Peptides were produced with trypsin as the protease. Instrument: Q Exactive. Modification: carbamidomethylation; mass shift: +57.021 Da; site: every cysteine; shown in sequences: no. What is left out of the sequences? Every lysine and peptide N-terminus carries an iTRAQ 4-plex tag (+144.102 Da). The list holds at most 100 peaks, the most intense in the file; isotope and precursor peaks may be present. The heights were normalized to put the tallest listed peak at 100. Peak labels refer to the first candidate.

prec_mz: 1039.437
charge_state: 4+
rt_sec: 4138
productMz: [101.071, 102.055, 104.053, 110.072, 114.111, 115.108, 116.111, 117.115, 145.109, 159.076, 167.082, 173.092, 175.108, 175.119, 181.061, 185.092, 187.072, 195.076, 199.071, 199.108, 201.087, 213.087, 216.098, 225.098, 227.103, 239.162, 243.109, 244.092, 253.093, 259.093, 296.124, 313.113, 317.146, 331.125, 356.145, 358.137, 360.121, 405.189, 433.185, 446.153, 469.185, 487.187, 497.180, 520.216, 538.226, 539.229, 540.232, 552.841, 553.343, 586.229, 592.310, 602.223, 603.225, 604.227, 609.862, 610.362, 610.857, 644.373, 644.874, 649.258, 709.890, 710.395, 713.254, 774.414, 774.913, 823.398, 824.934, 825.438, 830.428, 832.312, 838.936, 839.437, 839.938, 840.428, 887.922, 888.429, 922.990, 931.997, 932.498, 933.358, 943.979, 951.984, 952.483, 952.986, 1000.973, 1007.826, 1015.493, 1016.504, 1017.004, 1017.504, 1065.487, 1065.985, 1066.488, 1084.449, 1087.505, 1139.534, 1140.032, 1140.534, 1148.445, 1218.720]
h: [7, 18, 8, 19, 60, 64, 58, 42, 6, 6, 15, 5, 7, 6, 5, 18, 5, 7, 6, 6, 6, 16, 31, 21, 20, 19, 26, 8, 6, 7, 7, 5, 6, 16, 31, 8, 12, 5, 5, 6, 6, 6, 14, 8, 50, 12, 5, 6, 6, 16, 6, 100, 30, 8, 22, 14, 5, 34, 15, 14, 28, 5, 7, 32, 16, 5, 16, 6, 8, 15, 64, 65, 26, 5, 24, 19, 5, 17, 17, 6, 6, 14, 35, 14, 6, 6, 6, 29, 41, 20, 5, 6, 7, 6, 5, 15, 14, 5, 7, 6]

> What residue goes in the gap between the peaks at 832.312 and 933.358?
For a gap of 101.046, the match is threonine (T), with residue mass 101.048.

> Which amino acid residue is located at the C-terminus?
Serine, written S.

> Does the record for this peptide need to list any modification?
Yes, the peptide bears phosphorylation on S8 and oxidation on M29.

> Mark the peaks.
243.11 -> y2 +HS | 358.14 -> y3 +D | 253.09 -> y4²⁺ +M(ox) | 602.22 -> y5 +P | 832.31 -> y7 +TE | 933.36 -> y8 +T | 1148.45 -> y10 +TN | 552.84 -> b6²⁺ | 1218.72 -> b7 +N | 609.86 -> b7²⁺ | 823.40 -> b10²⁺ +S(ph)ME | 887.92 -> b11²⁺ +E | 1000.97 -> b13²⁺ +PE | 1065.49 -> b14²⁺ +E | 225.10 -> y2-H2O | 538.23 -> y5-CH4SO | 713.25 -> y6-H2O | 1084.45 -> y10-CH4SO | 644.37 -> b8-H3PO4²⁺ | 709.89 -> b9-H3PO4²⁺ | 774.41 -> b10-H3PO4²⁺ | 838.94 -> b11-H3PO4²⁺ | 951.98 -> b13-H3PO4²⁺ | 1016.50 -> b14-H3PO4²⁺ | 1139.53 -> b16-H3PO4²⁺ | 159.08 -> int. DA-CO | 173.09 -> int. AE-CO | 187.07 -> int. DA | 199.11 -> int. EP-CO | 201.09 -> int. AE | 216.10 -> int. SQ | 227.10 -> int. EP | 244.09 -> int. EN | 259.09 -> int. EE | 313.11 -> int. DSQ-H2O | 317.15 -> int. TTN | 331.13 -> int. DSQ | 356.15 -> int. EEP | 360.12 -> int. PM(ox)D | 446.15 -> int. DSQD | 487.19 -> int. MEEP | 497.18 -> int. PM(ox)DH | 101.07 -> imm(Q) | 102.06 -> imm(E) | 104.05 -> imm(M) | 110.07 -> imm(H) | 145.11 -> intact tag | 114.11 -> reporter | 115.11 -> reporter | 116.11 -> reporter | 117.12 -> reporter | 539.23 -> y5-CH4SO+i | 540.23 -> y5-CH4SO+2i | 553.34 -> b6²⁺+i | 603.23 -> y5+i | 604.23 -> y5+2i | 610.36 -> b7²⁺+i | 644.87 -> b8-H3PO4²⁺+i | 710.40 -> b9-H3PO4²⁺+i | 774.91 -> b10-H3PO4²⁺+i | 839.44 -> b11-H3PO4²⁺+i | 839.94 -> b11-H3PO4²⁺+2i | 888.43 -> b11²⁺+i | 1017.00 -> b14-H3PO4²⁺+i | 1017.50 -> b14-H3PO4²⁺+2i | 1065.99 -> b14²⁺+i | 1066.49 -> b14²⁺+2i | 1140.03 -> b16-H3PO4²⁺+i | 1140.53 -> b16-H3PO4²⁺+2i

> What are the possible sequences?
SKAQKENS(ph)MEEPEEMDSQDAETTNTTEPM(ox)DHS
How sure: 98%
Other candidates: none close

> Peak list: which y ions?
y2, y3, y4, y5, y7, y8 and y10.

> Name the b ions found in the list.
b6, b7, b10, b11, b13 and b14.

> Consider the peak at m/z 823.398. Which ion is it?
The ion b10²⁺ gives the peak at m/z 823.398; it corresponds to the first 10 residues (SKAQKENSME), charge 2+.